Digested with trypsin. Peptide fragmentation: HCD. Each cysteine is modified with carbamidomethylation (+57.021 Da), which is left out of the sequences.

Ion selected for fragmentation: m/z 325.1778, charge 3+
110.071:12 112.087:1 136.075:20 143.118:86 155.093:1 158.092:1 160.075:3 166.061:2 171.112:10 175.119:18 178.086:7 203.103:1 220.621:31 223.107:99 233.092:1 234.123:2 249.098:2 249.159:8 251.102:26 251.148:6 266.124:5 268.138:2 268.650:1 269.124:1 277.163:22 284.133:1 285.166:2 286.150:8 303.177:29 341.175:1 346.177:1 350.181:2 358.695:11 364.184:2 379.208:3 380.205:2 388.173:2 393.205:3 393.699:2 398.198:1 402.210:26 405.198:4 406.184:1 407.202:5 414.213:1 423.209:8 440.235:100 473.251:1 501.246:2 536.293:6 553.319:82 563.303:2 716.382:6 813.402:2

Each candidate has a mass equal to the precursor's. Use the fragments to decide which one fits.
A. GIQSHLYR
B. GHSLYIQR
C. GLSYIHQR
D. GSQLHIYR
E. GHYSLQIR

C = GLSYIHQR. Looking at matched b and y ions, we get 3 for A, 2 for B, 10 for C, 1 for D and 1 for E.

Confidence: firm
Fragment annotation:
- y1, 175.119
- y2, 303.177
- y3, 440.235
- y3(2+), 220.621
- y4, 553.319
- y4(2+), 277.163
- y5, 716.382
- y5(2+), 358.695
- y6(2+), 402.210
- b2, 171.112
- y1-17, 158.092
- y2-18, 285.166
- y2-17, 286.150
- y3-17, 423.209
- y4-17, 536.293
- y4-17(2+), 268.650
- y5-17(2+), 350.181
- y6-18(2+), 393.205
- y6-17(2+), 393.699
- a2, 143.118
- internal SY-28, 223.107
- internal SY-18, 233.092
- internal SY, 251.102
- internal IH, 251.148
- internal HQ, 266.124
- internal LSY-18, 346.177
- internal LSY, 364.184
- internal IHQ, 379.208
- internal YIH, 414.213
- internal SYIH, 501.246
- immonium H, 110.071
- immonium R-17, 112.087
- immonium Y, 136.075